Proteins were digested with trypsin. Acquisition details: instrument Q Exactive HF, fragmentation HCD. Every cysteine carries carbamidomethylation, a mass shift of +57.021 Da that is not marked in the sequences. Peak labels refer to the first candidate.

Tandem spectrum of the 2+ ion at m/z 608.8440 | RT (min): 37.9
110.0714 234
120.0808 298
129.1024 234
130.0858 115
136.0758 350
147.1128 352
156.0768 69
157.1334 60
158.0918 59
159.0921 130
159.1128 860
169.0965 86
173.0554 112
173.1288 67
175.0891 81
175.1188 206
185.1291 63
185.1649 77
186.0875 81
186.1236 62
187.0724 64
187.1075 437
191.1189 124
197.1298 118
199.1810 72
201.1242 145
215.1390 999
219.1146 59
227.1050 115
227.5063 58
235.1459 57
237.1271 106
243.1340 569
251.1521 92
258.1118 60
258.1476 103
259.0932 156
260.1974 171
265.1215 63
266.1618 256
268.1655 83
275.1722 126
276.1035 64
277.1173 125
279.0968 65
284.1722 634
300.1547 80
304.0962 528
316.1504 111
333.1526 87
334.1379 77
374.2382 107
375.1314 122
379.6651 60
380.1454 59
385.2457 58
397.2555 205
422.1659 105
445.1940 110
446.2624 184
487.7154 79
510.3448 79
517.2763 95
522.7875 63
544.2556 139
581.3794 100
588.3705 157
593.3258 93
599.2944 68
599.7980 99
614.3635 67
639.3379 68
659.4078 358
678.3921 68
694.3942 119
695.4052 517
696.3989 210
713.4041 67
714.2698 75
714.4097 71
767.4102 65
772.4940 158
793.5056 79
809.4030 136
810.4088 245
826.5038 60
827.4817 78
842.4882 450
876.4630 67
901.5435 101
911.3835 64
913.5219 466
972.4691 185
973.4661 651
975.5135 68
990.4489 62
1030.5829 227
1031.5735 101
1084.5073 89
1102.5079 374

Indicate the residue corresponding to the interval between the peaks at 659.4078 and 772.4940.
With a residue mass of 113.0841, leucine or isoleucine (L/I) matches the gap of 113.0862.

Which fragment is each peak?
| m/z | ion |
|---|---|
| 159.1128 | a2 |
| 187.1075 | b2 |
| 659.4078 | y6 |
| 147.1128 | y1 |
| 129.1024 | y1-H2O |
| 1030.5829 | y9 |
| 772.4940 | y7 |
| 588.3705 | y5 |
| 275.1722 | y2 |
| 130.0858 | y1-NH3 |
| 316.1504 | b3 |
| 445.1940 | b4 |
| 374.2382 | y3 |
| 258.1476 | y2-NH3 |
| 901.5435 | y8 |
| 169.0965 | b2-H2O |
| 385.2457 | internal ATLV |

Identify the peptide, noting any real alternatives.
SVEEIATLVQK [0.99]

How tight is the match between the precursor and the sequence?
Error in ppm: +2.0 (calculated m/z 608.8428).

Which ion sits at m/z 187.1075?
That's b2 at m/z 187.1075, in other words the first 2 residues (SV), charge 1+.

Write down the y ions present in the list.
y1, y2, y3, y5, y6, y7, y8 and y9.